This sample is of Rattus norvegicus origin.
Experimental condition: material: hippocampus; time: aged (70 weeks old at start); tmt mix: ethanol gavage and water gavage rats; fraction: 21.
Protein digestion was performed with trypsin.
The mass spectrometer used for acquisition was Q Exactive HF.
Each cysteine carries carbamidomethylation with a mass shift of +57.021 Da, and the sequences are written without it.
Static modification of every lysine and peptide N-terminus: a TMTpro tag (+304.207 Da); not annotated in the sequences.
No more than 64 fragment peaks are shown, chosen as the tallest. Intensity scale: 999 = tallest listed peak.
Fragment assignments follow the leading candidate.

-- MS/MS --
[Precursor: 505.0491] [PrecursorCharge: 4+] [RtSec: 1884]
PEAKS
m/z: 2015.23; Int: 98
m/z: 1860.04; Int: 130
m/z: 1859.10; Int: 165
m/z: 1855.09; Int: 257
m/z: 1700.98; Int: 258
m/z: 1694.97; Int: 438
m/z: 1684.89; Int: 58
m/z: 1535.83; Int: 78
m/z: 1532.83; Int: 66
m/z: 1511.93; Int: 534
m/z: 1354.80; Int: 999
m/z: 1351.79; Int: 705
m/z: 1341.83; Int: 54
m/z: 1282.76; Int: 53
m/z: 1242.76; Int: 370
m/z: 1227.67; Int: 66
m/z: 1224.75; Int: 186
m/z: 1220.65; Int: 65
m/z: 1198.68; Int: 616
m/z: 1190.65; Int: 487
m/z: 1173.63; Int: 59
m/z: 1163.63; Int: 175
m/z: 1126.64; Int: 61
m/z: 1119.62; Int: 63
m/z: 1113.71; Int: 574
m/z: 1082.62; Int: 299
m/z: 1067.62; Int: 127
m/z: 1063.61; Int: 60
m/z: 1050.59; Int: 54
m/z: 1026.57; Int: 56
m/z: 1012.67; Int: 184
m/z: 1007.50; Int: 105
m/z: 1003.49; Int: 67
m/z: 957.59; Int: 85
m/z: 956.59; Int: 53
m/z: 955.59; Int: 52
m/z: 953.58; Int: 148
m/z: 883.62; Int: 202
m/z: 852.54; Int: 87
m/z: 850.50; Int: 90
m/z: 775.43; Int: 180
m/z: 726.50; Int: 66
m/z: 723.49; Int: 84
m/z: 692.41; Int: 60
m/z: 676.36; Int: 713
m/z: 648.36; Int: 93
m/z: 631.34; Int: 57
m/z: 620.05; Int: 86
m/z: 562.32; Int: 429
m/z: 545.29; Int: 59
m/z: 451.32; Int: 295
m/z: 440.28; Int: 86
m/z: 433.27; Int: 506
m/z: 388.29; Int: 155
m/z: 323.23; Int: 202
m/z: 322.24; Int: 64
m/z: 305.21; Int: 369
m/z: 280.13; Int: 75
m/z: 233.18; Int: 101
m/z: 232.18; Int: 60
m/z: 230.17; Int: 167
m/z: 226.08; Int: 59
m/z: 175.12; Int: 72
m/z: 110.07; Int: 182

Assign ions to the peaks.
451.32 -> y1, 883.62 -> y2, 1012.67 -> y3, 1113.71 -> y4, 1242.76 -> y5, 1341.83 -> y6, 433.27 -> b1, 562.32 -> b2, 676.36 -> b3, 775.43 -> b4, 1224.75 -> y5-H2O, 545.29 -> b2-NH3, 648.36 -> a3, 305.21 -> whole tag

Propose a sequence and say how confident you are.
QENVETEKK
Est. probability: 0.99
Runners-up: none in contention

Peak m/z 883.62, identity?
m/z 883.62 is identified as y2, representing the last 2 residues (KK), charge 1+.